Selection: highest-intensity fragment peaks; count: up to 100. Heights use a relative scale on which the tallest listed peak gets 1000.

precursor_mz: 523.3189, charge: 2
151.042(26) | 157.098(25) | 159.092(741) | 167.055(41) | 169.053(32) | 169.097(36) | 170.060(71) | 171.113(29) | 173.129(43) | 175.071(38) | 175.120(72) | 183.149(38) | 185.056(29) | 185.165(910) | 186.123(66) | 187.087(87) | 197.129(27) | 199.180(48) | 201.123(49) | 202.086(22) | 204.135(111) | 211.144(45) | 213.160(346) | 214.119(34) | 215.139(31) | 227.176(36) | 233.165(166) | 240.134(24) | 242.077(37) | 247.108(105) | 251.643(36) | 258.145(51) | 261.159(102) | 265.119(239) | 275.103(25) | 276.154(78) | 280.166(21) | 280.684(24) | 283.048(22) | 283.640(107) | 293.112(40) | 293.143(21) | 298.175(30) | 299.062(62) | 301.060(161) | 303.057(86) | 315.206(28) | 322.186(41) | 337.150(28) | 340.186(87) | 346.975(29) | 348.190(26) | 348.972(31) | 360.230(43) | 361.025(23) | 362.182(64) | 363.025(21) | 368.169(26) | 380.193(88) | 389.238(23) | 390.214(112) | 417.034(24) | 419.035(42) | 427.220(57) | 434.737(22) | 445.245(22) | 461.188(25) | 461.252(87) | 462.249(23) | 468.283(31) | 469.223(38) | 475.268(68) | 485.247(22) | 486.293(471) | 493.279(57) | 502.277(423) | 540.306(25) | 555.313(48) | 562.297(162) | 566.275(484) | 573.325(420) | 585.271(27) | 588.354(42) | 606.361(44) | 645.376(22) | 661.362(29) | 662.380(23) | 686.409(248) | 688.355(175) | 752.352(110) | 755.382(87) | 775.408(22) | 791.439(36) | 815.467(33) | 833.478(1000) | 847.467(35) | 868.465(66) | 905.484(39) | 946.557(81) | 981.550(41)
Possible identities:
1) VIFLSPLEK | firm, 99%
Theoretical neutral mass: 1044.6219 Da; Intensity explained: 41%; Backbone bonds with an ion: 7 of 8; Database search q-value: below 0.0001; Protein: DUF4214 domain-containing protein (aq_1079, O67172); Organism: Aquifex aeolicus; Measured neutral mass: 1044.623 Da
Explained peaks: 833.48: y7, 185.17: a2, 486.29: y4, 573.33: y5, 213.16: b2, 686.41: y6, 340.19: internal-PLE, 946.56: y8, 276.15: y2, 427.22: internal-SPLE, 258.15: y2-H2O, 555.31: y5-H2O, 360.23: b3, 815.47: y7-H2O, 468.28: y4-H2O, 298.18: internal-LSP, 348.19: internal-FLS, 389.24: y3, 445.25: internal-FLSP, 280.17: internal-LSP-H2O

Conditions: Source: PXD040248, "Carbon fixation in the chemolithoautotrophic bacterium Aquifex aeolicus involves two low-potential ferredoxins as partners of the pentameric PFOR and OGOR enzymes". The sample originates from Aquifex aeolicus. The proteins had been digested by trypsin. Mass spectrometer Q Exactive, fragmentation HCD.